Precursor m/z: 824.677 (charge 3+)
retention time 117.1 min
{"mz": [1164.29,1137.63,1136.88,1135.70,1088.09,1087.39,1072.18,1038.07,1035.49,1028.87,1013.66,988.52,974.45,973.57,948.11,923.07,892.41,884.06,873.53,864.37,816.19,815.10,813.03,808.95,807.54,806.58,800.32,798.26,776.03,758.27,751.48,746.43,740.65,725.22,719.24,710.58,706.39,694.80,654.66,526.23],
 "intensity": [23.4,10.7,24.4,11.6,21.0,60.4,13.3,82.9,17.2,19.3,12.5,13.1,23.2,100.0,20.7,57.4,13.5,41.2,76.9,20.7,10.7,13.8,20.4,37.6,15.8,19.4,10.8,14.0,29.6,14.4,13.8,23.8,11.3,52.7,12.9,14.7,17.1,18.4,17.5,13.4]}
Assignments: 526.23 is y4, 706.39 is b6, 719.24 is y12++, 746.43 is y6, 776.03 is y13++, 884.06 is y15++, 892.41 is b16++, 948.11 is y16++, 988.52 is y9, 1013.66 is y17++, 1035.49 is b9, 1087.39 is y18++
Potential peptides: {"ALDFMQSELEC(+57.02)C(+57.02)GGQGYTDYK": "high, 99%"}
Calculated mass: 2471.0079 Da
Explained intensity: 26%
Cleavages seen: 10 of 20
Measured neutral mass: 2471.009 Da

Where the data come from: The sample under study is from Magallana gigas. Sample conditions: material: gill mitochondria; extract: phosphoprotein-enriched mitochondrial proteins. Digest: trypsin. The experiment used CID for fragmentation. The fragment scans are low resolution (about ±0.5 m/z).